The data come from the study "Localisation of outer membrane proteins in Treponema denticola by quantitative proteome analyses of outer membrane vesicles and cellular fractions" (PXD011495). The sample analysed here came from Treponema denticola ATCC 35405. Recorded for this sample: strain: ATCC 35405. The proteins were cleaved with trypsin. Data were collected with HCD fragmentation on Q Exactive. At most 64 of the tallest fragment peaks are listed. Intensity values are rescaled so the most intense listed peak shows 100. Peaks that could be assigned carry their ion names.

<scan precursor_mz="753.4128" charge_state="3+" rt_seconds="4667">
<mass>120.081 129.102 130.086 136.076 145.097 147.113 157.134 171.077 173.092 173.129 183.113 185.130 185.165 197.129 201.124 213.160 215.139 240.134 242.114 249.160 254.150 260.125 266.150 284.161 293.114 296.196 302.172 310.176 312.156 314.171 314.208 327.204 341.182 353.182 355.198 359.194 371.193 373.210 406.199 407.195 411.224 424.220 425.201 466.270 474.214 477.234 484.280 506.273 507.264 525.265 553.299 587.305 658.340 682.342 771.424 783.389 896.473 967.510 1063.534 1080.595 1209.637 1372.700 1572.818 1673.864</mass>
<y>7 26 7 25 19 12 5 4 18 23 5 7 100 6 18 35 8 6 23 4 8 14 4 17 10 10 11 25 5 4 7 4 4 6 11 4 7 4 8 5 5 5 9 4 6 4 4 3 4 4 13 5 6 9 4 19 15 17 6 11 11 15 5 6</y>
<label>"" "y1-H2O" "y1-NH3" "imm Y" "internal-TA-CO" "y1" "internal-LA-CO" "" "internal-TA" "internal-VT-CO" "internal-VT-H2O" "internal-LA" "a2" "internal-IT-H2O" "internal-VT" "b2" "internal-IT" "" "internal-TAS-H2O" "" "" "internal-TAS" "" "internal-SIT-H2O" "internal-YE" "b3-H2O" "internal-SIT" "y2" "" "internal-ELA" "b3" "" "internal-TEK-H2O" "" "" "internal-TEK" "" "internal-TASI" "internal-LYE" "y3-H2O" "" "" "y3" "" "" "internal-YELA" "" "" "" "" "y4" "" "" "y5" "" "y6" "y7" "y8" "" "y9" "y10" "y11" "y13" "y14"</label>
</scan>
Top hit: LVTASITSLYELALTEKDYK - near certain
Modifications: none | Elemental formula: C103H168N22O34 | Calculated monoisotopic mass: 2257.2093 Da | Mass error: +3.2 ppm | Cleavages seen: 15 of 19 | Organism: Treponema denticola | Order taken from the database: L1-V2, A4-I6, S8-L9